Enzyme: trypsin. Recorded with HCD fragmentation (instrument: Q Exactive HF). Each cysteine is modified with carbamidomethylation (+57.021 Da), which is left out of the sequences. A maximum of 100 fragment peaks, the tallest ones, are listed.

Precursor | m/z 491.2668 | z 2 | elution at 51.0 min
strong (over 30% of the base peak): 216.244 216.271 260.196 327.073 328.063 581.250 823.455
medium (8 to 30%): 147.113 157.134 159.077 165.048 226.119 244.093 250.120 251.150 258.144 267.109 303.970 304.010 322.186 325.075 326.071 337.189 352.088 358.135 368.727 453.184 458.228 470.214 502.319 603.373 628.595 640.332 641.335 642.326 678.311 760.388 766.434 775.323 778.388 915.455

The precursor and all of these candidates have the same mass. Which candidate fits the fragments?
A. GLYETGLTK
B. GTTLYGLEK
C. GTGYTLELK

The peptide is GTGYTLELK (C). Matching the b and y ions to the spectrum gives 1 for A, 3 for B and 7 for C.

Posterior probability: 99%
Explained peaks:
mz,ion
147.11,y1
159.08,b2
260.20,y2
502.32,y4
603.37,y5
766.43,y6
823.46,y7